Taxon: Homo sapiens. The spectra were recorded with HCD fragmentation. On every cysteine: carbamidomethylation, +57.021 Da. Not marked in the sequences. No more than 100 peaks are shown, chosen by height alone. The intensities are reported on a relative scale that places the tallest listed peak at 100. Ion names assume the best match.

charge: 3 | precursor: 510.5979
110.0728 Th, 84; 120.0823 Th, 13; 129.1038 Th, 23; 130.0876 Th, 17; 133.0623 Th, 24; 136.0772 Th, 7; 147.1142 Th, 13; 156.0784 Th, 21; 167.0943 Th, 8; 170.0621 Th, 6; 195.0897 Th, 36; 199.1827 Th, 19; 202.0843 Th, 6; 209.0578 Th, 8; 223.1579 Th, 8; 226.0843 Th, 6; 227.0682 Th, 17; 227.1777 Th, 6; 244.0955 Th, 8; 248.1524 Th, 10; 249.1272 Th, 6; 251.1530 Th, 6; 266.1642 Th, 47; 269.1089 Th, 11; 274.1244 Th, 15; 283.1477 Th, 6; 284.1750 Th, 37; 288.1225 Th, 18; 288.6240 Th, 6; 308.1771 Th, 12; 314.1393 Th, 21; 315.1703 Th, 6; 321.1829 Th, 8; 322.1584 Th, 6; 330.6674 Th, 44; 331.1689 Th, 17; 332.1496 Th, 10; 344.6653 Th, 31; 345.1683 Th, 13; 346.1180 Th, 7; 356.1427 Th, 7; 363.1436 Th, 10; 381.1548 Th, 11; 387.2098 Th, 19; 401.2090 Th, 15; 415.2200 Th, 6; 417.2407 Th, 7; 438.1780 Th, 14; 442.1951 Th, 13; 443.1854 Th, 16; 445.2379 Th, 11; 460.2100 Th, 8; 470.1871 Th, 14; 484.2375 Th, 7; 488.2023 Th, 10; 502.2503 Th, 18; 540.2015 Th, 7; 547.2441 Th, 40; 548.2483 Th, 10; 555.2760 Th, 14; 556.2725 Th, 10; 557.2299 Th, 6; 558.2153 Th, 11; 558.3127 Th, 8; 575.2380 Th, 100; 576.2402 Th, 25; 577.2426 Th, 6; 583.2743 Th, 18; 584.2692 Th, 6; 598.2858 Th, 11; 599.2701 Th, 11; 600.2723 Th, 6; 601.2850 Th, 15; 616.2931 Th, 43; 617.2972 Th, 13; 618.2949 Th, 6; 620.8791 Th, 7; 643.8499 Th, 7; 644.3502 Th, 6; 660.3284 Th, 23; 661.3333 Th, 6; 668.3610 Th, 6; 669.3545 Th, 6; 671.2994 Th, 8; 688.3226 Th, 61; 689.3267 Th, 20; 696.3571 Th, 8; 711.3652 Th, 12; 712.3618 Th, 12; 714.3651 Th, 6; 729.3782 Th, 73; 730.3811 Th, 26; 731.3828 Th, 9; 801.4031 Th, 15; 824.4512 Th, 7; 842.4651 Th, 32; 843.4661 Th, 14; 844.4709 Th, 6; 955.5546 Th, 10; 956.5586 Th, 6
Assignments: {"147.1142": "y1 +K", "284.1750": "y2 +H", "415.2200": "y3 +M", "502.2503": "y4 +S", "616.2931": "y5 +N", "729.3782": "y6 +L", "842.4651": "y7 +I", "955.5546": "y8 +I", "643.8499": "y11^2+ +HGH", "244.0955": "b2 +DQ", "381.1548": "b3 +H", "438.1780": "b4 +G", "575.2380": "b5 +H", "288.1225": "b5^2+", "688.3226": "b6 +I", "344.6653": "b6^2+", "801.4031": "b7 +I", "401.2090": "b7^2+", "129.1038": "y1-H2O", "130.0876": "y1-NH3", "266.1642": "y2-H2O", "484.2375": "y4-H2O", "598.2858": "y5-H2O", "599.2701": "y5-NH3", "711.3652": "y6-H2O", "824.4512": "y7-H2O", "226.0843": "b2-H2O", "227.0682": "b2-NH3", "363.1436": "b3-H2O", "557.2299": "b5-H2O", "558.2153": "b5-NH3", "671.2994": "b6-NH3", "547.2441": "a5", "660.3284": "a6", "167.0943": "internal HG-CO", "195.0897": "internal HG", "199.1827": "internal II-CO", "202.0843": "internal NS", "223.1579": "internal HI-CO", "227.1777": "internal II", "251.1530": "internal HI", "269.1089": "internal MH", "308.1771": "internal GHI", "315.1703": "internal LNS", "332.1496": "internal HGH", "356.1427": "internal SMH", "445.2379": "internal HGHI", "460.2100": "internal QHGH", "470.1871": "internal NSMH", "110.0728": "H immonium", "288.6240": "b5^2+ 13C", "345.1683": "b6^2+ 13C", "548.2483": "a5 13C", "576.2402": "b5 13C", "577.2426": "b5 13C2", "600.2723": "y5-NH3 13C", "617.2972": "y5 13C", "618.2949": "y5 13C2", "644.3502": "y11^2+ 13C", "661.3333": "a6 13C", "689.3267": "b6 13C", "730.3811": "y6 13C", "731.3828": "y6 13C2", "843.4661": "y7 13C", "844.4709": "y7 13C2", "956.5586": "y8 13C"}
Best match: DQHGHIILNSMHK
Confidence in the match: very high
Next best: n/a
Calculated monoisotopic mass: 1528.7569 Da
Cleavages seen: 11 of 12
Taxon: Homo sapiens